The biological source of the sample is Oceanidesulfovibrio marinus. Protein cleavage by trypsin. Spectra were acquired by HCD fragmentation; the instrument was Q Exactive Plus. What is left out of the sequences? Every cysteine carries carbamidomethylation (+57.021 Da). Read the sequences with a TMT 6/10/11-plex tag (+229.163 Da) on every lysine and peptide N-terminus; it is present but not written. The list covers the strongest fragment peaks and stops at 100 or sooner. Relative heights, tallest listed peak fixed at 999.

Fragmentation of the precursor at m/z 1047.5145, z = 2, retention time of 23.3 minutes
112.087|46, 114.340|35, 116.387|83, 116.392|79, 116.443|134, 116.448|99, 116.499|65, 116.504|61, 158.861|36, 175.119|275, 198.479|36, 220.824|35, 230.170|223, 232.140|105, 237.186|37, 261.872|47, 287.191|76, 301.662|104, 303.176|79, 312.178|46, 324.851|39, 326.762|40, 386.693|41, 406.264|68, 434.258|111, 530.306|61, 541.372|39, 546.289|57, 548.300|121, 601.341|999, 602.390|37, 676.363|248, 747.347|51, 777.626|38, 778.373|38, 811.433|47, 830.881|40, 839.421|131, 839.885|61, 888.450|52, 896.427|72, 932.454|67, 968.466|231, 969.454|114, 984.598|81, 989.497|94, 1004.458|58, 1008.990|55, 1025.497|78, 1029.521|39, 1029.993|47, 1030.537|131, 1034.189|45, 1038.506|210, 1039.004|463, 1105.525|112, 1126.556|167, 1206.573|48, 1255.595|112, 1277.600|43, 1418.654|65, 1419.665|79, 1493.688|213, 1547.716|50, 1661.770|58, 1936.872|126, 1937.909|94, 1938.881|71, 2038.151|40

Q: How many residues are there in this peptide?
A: Length: 17 residues.

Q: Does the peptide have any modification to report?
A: No, none.

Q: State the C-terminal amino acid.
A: Arginine, symbol R.

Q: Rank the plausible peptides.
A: GFNQYEHTATDANLAGR (high)

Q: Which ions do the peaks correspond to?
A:
ion	m/z
y_6	601.341
prec-NH3++	1039.004
y_1	175.119
b_4	676.363
b_6	968.466
whole tag	230.170
b_11	1493.688
prec-H2O++	1038.506
y_11	1126.556
b_5	839.421
b_3	548.300
y_12	1255.595
b_7	1105.525
b_2	434.258
y_2	232.140
y_10	989.497
y_13 13C	1419.665
y_3	303.176
b_1	287.191
b_14++	896.427
a_2	406.264
y_13	1418.654
y_5	530.306
b_13++	839.885
y_9	888.450
b_11++	747.347
b_8	1206.573
a_5	811.433
immonium R-NH3	112.087
b_9	1277.600
y_15++	830.881

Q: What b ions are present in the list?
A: b1, b2, b3, b4, b5, b6, b7, b8, b9, b11, b13 and b14.

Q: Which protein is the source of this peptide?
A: PAS domain-containing protein (E8L03_03635, A0ABX6NBV5), residues 47 to 63; it is shared, with other genes numbering 1.

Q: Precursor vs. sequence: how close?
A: From the calculated m/z, 1047.5137, an error of +0.7 ppm follows.

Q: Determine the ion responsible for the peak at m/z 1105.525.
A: m/z 1105.525 represents b_7, namely the first 7 residues (GFNQYEH), charge 1+.